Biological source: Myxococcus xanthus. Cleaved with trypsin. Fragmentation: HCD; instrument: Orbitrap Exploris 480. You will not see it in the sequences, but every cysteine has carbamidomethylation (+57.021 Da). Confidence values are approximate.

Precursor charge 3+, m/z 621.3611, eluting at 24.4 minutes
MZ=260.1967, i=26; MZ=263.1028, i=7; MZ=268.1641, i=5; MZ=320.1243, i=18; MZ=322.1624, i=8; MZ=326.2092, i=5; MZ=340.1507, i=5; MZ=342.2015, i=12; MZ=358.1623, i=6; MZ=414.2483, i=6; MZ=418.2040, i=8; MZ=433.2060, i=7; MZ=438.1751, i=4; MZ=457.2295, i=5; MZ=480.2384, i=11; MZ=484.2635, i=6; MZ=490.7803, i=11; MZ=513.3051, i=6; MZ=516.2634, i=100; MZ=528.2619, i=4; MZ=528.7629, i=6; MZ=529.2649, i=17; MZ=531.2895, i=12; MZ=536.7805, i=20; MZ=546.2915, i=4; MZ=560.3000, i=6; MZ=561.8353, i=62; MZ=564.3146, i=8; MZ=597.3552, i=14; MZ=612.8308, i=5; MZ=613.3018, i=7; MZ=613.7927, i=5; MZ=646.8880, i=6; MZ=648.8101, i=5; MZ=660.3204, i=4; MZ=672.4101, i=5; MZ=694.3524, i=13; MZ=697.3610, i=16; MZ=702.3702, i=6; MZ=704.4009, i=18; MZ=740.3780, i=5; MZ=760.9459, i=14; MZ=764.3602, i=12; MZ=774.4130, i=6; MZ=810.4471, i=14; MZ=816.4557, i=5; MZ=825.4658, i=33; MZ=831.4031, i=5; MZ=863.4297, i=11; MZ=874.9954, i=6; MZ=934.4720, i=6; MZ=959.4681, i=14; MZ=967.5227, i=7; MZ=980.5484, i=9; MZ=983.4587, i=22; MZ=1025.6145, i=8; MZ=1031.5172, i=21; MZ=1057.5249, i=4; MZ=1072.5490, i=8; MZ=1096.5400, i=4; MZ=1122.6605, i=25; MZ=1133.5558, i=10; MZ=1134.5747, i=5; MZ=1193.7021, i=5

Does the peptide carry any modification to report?
No, none to report.

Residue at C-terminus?
R (arginine).

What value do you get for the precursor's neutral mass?
1861.061 Da; that is (m/z − 1.00728) times 3.

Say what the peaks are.
672.41 -> y6, 1025.61 -> y9, 513.31 -> y9 2+, 1122.66 -> y10, 561.84 -> y10 2+, 1193.70 -> y11, 597.36 -> y11 2+, 646.89 -> y12 2+, 704.40 -> y13 2+, 760.95 -> y14 2+, 825.47 -> y15 2+, 875.00 -> y16 2+, 342.20 -> b3, 816.46 -> y15-H2O 2+, 268.16 -> internal VAP, 340.15 -> internal ELD-H2O, 358.16 -> internal ELD, 457.23 -> internal VELD

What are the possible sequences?
IVELDVAPPQKGEVLVR (0.99)